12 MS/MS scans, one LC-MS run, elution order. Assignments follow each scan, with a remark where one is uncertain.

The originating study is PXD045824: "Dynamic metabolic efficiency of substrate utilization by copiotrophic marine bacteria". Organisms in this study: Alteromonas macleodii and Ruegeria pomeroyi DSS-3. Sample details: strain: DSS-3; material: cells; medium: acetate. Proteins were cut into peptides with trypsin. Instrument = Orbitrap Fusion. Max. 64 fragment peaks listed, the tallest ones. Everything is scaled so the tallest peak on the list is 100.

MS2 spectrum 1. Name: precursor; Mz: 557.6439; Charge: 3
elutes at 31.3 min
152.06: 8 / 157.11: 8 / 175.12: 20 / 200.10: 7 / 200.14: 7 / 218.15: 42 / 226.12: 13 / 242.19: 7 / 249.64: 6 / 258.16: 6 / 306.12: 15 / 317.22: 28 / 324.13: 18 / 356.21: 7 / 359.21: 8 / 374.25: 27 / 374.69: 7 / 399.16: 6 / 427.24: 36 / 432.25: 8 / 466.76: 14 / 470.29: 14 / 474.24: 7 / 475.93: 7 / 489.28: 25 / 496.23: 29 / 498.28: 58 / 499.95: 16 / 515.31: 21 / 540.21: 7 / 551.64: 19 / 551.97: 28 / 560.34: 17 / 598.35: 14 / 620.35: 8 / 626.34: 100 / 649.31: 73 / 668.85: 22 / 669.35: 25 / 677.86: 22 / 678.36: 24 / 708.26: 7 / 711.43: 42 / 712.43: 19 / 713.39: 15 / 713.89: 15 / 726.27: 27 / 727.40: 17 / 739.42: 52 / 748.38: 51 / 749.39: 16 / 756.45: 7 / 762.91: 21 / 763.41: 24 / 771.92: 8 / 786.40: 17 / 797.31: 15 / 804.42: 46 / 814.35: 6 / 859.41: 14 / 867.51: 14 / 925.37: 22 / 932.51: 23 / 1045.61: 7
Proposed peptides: no confident match

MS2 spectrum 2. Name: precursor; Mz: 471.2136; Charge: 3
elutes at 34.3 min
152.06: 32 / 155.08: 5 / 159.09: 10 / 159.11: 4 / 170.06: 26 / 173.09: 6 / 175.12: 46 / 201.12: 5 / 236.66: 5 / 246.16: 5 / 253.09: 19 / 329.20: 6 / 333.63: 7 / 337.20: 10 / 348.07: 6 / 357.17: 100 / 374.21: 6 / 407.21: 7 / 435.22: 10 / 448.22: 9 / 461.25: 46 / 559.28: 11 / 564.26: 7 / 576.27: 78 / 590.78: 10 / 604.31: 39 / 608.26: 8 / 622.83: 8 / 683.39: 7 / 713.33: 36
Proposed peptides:
#1 SETFADHYSQAR (about even)
Fragment ions: 175.12 y1; 246.16 y2; 374.21 y3; 461.25 y4

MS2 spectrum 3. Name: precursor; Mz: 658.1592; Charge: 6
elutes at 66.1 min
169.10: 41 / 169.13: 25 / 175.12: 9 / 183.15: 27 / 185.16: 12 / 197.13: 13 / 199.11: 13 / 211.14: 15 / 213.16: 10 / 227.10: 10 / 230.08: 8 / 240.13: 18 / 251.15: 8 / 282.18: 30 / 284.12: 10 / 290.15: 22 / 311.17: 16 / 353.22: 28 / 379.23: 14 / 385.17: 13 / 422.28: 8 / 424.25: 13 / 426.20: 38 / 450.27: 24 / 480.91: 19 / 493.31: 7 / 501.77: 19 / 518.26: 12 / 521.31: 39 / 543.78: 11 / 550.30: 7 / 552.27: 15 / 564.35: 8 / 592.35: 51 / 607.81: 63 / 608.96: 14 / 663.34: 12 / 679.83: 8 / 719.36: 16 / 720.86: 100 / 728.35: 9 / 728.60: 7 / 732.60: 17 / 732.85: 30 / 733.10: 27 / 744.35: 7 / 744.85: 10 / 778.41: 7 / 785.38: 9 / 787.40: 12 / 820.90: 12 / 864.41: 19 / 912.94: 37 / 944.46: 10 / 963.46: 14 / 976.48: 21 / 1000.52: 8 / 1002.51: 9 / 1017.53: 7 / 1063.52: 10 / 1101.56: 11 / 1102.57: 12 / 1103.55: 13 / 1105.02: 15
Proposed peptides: no peptide assigned

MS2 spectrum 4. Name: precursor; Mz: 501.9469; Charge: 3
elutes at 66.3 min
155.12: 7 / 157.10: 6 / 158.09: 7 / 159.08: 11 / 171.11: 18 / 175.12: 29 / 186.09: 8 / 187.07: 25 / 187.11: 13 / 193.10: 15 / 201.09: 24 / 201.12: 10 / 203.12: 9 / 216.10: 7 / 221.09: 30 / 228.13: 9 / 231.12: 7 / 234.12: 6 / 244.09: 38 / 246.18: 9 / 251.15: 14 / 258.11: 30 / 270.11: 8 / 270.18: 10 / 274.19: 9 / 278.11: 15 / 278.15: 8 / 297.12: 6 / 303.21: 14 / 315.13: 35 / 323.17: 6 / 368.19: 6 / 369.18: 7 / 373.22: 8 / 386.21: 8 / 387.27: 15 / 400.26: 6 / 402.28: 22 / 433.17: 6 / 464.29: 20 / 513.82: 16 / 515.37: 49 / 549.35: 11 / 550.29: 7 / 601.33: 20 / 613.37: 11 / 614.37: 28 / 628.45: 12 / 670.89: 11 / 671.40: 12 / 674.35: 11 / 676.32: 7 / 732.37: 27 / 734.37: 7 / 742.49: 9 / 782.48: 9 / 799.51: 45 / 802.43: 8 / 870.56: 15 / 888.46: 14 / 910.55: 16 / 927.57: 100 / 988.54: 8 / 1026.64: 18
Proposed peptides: unassigned
Some peaks fit a peptide that may have been co-isolated: LGVMVETPR, charge 2, m/z 501.28; its peaks: 171.11 b2; 175.12 y1; 270.18 b3; 373.22 y3; 601.33 y5; 732.37 y6; 888.46 y8

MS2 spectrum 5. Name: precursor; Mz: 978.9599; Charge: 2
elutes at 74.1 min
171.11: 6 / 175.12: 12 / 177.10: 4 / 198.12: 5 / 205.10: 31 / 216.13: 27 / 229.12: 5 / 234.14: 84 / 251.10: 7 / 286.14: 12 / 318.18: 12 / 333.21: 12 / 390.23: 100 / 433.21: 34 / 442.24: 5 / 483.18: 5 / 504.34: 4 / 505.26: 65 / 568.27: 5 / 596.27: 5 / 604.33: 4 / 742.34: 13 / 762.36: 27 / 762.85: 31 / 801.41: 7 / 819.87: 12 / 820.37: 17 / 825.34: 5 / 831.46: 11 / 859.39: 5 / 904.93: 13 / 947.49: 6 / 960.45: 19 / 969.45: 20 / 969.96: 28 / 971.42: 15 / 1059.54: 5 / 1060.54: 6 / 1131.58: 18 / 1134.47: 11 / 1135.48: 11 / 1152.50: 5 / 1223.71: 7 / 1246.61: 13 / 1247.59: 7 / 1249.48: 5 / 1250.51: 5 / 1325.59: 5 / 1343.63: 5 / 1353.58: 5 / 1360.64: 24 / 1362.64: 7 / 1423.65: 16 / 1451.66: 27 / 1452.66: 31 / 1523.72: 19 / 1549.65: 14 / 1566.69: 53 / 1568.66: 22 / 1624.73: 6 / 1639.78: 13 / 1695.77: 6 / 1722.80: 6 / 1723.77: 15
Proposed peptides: unassigned
Some peaks fit a peptide that may have been co-isolated: FGLDYNDANDRAVNGVSK, charge 2, m/z 977.96; its peaks: 205.10 b2; 234.14 y2; 318.18 b3; 333.21 y3; 390.23 y4; 433.21 b4; 596.27 b5; 825.34 b7; 1451.66 b13

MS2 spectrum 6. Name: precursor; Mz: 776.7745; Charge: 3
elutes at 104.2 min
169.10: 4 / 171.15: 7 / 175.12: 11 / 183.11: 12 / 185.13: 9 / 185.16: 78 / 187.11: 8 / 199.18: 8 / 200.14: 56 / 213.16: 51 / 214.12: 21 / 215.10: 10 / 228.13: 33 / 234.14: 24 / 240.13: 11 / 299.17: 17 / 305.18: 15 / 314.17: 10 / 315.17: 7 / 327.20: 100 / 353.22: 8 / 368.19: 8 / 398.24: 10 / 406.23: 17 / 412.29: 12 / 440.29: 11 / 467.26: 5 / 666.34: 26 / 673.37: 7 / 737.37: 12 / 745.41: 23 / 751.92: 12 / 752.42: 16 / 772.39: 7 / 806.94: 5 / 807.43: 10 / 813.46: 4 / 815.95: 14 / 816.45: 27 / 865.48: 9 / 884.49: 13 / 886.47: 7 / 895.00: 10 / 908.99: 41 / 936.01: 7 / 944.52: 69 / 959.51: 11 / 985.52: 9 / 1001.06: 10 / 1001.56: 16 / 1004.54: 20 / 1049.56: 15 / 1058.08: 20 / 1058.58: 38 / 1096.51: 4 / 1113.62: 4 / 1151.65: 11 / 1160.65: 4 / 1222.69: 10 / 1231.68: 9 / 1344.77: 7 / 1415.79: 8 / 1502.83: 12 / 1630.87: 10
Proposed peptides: unidentified

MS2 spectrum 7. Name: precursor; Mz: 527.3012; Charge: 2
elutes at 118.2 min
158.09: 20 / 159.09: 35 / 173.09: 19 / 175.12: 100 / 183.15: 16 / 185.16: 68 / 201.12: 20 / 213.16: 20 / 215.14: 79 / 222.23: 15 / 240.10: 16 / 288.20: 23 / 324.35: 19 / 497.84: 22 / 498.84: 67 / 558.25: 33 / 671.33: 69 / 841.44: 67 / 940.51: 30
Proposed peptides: unknown

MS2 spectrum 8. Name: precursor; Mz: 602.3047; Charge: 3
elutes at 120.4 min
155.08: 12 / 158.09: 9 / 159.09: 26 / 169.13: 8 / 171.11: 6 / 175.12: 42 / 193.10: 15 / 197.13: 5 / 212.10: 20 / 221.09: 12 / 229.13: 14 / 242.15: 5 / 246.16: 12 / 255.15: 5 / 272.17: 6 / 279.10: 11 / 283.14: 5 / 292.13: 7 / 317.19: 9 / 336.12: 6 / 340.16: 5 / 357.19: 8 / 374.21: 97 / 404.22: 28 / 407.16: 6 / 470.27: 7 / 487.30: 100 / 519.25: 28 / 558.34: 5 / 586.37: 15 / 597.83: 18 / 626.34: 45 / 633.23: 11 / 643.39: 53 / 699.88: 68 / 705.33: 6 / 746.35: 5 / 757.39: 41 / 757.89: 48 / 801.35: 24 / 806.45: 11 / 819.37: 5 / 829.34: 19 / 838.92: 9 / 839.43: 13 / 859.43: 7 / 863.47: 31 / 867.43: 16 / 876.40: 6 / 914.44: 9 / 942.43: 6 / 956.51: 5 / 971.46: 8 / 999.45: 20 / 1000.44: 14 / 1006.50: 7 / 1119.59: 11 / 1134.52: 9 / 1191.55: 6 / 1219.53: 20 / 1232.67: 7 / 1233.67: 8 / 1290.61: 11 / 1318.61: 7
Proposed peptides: unknown

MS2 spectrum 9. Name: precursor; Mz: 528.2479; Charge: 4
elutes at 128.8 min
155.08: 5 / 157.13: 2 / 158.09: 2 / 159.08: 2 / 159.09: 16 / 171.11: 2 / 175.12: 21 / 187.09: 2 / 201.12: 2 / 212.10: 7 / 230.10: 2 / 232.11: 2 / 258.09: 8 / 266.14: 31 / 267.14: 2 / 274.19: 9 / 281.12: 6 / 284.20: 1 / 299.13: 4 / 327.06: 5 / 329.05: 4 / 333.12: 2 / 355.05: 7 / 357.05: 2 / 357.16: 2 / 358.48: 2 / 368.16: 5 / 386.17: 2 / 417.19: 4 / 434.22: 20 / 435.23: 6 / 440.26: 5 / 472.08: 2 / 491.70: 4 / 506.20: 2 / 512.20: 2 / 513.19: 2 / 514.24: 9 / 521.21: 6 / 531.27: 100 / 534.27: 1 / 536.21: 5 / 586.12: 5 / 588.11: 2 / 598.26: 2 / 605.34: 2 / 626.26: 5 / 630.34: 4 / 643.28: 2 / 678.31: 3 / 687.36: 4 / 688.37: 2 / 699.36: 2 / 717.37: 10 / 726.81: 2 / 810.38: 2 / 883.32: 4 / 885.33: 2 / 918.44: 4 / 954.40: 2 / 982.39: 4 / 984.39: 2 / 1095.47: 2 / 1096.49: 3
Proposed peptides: no confident match

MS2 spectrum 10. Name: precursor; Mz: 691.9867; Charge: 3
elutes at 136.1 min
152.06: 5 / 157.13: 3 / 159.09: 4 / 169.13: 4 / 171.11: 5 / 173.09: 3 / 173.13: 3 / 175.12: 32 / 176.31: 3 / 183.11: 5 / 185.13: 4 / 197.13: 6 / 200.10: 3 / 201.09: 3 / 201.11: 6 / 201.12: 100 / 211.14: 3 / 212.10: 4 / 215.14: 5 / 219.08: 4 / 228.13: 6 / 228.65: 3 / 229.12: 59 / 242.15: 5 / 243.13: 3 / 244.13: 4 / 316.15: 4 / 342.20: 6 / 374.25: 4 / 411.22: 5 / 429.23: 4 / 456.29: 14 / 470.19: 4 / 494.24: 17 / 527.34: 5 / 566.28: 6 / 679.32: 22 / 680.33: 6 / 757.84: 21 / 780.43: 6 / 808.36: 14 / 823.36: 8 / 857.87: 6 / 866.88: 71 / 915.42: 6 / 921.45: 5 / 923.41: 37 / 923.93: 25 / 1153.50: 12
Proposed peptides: unassigned

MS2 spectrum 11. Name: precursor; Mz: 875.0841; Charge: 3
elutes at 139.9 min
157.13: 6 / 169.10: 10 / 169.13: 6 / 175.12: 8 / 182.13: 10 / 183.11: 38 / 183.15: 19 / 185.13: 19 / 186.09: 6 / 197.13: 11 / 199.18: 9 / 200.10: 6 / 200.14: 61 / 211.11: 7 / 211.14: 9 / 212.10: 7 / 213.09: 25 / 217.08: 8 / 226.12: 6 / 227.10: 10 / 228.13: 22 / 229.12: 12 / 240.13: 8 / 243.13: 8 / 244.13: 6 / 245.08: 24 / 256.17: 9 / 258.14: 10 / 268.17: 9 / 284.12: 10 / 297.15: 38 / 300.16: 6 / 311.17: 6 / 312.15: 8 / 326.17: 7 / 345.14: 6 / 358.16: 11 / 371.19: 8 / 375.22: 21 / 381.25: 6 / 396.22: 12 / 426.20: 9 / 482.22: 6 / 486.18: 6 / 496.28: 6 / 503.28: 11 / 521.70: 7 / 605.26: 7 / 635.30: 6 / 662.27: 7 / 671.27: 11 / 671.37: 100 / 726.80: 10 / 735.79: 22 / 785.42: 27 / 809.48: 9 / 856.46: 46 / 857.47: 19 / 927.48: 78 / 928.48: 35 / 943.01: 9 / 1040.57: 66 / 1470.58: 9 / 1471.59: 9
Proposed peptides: unassigned

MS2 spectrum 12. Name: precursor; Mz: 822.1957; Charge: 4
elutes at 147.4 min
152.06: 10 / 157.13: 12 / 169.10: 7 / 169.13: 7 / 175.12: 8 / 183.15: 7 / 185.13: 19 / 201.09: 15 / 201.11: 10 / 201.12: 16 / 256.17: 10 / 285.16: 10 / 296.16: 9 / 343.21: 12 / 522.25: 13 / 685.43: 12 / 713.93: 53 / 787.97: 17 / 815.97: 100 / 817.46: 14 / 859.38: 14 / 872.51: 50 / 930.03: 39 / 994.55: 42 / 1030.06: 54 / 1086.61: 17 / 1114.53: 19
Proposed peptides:
#1 NGIASTDAQALAIAEDIGFPLVIRPSYVLGGR at M+1 (highly likely)
Chemical formula: C147H238N40O45
Fragment ions: 175.12 y1; 713.93 y13^2; 815.97 y15^2; 872.51 y16^2; 930.03 y17^2; 994.55 y18^2; 1030.06 y19^2; 1086.61 y20^2; 285.16 b3; 157.13 internal-IA-CO; 185.13 internal-IA; 201.09 internal-AE; 256.17 internal-ALA